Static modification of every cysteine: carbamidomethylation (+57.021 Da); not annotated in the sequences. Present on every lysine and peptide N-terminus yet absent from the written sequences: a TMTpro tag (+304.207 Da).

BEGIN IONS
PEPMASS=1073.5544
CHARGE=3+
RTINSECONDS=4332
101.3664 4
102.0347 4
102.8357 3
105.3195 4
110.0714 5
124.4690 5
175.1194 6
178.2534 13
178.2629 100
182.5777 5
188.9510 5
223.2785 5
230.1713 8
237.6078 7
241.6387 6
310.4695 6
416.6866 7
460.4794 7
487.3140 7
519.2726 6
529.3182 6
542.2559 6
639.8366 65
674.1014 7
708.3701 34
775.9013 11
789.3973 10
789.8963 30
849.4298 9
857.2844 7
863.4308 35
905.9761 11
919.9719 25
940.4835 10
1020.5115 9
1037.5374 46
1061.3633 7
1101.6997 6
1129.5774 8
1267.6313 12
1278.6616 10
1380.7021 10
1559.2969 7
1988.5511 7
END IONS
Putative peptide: YLRAEPEDHYFLLTEPPLNTPENR
ID confidence: 90%
Chemical formula: C140[13C]7H221N35[15N]2O44
Explained intensity: 50%
Backbone bonds with an ion: 9 of 23
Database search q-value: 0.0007
Order taken from the database: Y1-D8, T14-E15, P17-N23
Assigned peaks: 175.1194 -> y1 | 940.4835 -> y8 | 1037.5374 -> y9 | 519.2726 -> y9^2 | 1267.6313 -> y11 | 1380.7021 -> y12 | 1278.6616 -> b8 | 639.8366 -> b8^2 | 708.3701 -> b9^2 | 789.8963 -> b10^2 | 863.4308 -> b11^2 | 919.9719 -> b12^2 | 1020.5115 -> y9-NH3 | 110.0714 -> imm(H)

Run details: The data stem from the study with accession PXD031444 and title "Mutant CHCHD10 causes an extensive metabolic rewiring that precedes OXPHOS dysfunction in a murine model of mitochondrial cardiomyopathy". Organism(s): Mus musculus. Sample details: material: heart. Digestion protease: trypsin. Instrument used: Orbitrap Fusion Lumos. Fragmentation used: HCD.